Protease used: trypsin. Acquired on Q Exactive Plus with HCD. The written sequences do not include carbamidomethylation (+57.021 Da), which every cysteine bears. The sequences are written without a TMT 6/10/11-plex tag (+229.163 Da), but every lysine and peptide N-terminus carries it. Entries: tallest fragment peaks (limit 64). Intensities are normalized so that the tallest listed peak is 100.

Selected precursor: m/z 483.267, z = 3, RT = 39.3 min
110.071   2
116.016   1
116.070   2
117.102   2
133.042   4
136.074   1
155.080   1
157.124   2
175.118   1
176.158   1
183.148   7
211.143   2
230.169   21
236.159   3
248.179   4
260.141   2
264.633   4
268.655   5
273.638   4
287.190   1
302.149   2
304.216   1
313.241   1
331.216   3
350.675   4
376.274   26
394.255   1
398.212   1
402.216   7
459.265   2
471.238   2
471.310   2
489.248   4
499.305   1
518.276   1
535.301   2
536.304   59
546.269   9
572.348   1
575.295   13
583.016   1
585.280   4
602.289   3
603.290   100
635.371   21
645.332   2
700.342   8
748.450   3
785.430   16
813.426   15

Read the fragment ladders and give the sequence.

The precursor at m/z 483.267 with charge 3+ has a neutral mass of 1446.779 Da.

y series, reading in from the C-terminus, initial value water plus a proton (19.018):
y1 376.274: +357.256 = K(+229.16)
y2 536.304: +160.030 = C(+57.02)
y3 635.371: +99.067 = V
y4 748.450: +113.079 = L/I
Remaining mass between the last y ion and MH+: 699.34 = a stretch of undetermined residues

We read the b series from the N-terminus, starting from a proton (1.007):
b1 287.190: +286.183 = G with the terminal +229.16
b2 402.216: +115.026 = D
b3 489.248: +87.032 = S
b4 546.269: +57.021 = G
b5 603.290: +57.021 = G
b6 700.342: +97.052 = P
b7 813.426: +113.084 = L/I
Between the last b ion and the whole peptide (MH+ - H2O): 616.35 = a stretch of undetermined residues

The peptide that matches is GDSGGPLVCK, with a calculated mass of 1446.791 Da. The mass differences alone cannot distinguish L from I.

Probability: 99%
Assigned peaks: [(133.042, "imm C(cam)"), (155.080, "GP internal"), (183.148, "PL-CO internal"), (211.143, "PL internal"), (230.169, "whole tag"), (260.141, "y2-NH3^2"), (268.655, "y2^2"), (287.190, "b1"), (376.274, "y1"), (402.216, "b2"), (471.238, "b3-H2O"), (489.248, "b3"), (518.276, "a4"), (536.304, "y2"), (546.269, "b4"), (575.295, "a5"), (585.280, "b5-H2O"), (603.290, "b5"), (635.371, "y3"), (700.342, "b6"), (748.450, "y4"), (785.430, "a7"), (813.426, "b7")]